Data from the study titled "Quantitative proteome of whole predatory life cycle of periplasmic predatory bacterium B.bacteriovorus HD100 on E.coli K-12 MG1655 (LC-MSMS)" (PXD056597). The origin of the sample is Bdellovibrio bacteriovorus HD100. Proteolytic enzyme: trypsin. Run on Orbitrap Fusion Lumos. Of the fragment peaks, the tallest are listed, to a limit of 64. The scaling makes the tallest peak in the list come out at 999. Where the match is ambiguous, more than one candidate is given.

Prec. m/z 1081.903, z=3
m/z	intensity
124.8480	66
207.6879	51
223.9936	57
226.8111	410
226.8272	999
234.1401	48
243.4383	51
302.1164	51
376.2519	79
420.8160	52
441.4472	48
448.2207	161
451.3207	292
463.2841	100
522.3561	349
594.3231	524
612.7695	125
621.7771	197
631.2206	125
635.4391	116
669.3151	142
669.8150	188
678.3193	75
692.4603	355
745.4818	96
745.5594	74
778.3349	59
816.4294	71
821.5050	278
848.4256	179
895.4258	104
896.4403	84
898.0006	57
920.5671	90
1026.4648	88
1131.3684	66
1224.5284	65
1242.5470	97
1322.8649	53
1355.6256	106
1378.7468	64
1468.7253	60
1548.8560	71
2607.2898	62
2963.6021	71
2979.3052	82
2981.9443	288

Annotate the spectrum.
y1 +K[TMTpro] 451.3207, y2 +A 522.3561, y3 +L 635.4391, y4 +G 692.4603, y5 +E 821.5050, y6 +V 920.5671, y10 1378.7468, y12 +GL 1548.8560, b1 +[TMTpro]-A 376.2519, b2 +S 463.2841, b3 +M 594.3231, b6 +PGM[Oxidation] 895.4258, b7 +M 1026.4648, b9 +DT 1242.5470, b10 +I 1355.6256, b11 +L 1468.7253, b9-H2O 1224.5284, internal-PGM[Oxidation] 302.1164

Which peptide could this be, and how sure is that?
#1 [TMTpro]-ASMPGM[Oxidation]MDTILNLGLNDQTVEGLAK[TMTpro] (prob. 98%)

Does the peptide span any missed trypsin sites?
None were missed.

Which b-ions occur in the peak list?
b1, b2, b3, b6, b7, b9, b10 and b11.